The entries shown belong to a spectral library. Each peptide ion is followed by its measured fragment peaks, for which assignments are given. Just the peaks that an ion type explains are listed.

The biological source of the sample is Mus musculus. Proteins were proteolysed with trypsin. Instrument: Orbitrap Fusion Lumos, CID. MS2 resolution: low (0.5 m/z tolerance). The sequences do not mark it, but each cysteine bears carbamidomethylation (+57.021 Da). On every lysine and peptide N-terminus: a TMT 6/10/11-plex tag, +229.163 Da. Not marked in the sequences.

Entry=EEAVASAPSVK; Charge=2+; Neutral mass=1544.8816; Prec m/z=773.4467
|m/e|Int.|annotation|
|---|---|---|
|331.29|46|a1|
|359.26|102|b1|
|376.36|210|y1|
|460.34|50|a2|
|475.42|68|y2|
|488.26|262|b2|
|531.34|41|a3|
|559.35|370|b3|
|560.28|42|b3 13C|
|630.45|74|a4|
|658.44|486|b4|
|659.47|999|y4|
|660.37|551|y4 13C|
|729.44|425|b5|
|730.50|289|y5|
|731.46|43|y5 13C|
|764.59|203|prec-H2O^2|
|788.48|37|a6|
|798.45|113|b6-H2O|
|816.50|296|b6|
|817.55|402|y6|
|818.51|52|y6 13C|
|869.50|358|b7-H2O|
|870.50|90|b7-H2O 13C|
|887.51|369|b7|
|888.54|577|y7|
|889.58|73|y7 13C|
|987.62|196|y8|
|1058.67|194|y9|
|1059.64|51|y9 13C|
|1071.59|67|b9|
|1152.57|64|b10-H2O|
|1170.65|83|b10|
|1187.73|130|y10|
|1188.70|41|y10 13C|
Reliability: almost certain, 99%